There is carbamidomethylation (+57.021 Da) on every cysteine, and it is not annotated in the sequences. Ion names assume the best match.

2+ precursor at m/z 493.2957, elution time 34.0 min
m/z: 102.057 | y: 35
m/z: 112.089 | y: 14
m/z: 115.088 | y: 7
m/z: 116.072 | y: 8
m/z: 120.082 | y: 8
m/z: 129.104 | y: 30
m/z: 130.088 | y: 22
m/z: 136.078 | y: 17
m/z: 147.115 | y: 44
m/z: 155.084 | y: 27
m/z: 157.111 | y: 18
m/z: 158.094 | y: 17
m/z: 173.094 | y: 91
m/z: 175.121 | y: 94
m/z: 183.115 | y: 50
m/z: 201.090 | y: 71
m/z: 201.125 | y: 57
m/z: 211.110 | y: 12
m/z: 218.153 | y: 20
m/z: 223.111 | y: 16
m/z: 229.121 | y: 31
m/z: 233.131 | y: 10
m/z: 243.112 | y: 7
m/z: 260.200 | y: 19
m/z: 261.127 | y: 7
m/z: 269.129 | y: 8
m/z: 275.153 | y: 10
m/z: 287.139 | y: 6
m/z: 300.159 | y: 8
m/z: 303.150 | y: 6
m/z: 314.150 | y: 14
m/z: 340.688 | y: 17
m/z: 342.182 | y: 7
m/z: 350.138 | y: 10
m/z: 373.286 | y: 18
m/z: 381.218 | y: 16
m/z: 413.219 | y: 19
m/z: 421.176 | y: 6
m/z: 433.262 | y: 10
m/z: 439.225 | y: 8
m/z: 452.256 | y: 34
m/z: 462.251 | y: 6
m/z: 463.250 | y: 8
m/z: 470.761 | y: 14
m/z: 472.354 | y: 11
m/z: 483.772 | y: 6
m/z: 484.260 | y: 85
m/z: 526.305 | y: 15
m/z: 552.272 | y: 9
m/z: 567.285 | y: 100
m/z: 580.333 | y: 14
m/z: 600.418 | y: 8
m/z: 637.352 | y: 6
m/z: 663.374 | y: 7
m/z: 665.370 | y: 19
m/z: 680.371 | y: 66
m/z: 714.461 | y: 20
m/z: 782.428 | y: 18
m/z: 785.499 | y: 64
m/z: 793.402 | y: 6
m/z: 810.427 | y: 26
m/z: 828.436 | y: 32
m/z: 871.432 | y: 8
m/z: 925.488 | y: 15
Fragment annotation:
147.115	y1
260.200	y2
373.286	y3
472.354	y4
600.418	y5
714.461	y6
785.499	y7
201.090	b2
129.104	y1-H2O
130.088	y1-NH3
173.094	a2
314.150	int. ANQ
342.182	int. NQV
413.219	int. ANQV
102.057	immonium E
Peptide candidates:
  AEANQVIIK 99%
Modifications: none
Precursor mass error: +16.7 ppm
Backbone bonds with an ion: 7 of 8
Organism: Carnobacterium maltaromaticum
Observed mass: 984.577 Da
Stretches of unproven order: A1-E2
Another precursor seems to contribute: RYIFTER (2+), giving y1 175.121, b3 433.262, b4 580.333, y5 665.370, b6 810.427, y6 828.436

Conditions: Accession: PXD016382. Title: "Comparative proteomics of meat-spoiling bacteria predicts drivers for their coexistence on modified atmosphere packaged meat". Conditions of this sample: material: bacterial cells; medium: meat simulation medium; time: exponential growth phase. Protease for the digest: trypsin. For these measurements the instrument was Q Exactive HF-X and fragmentation was done by HCD.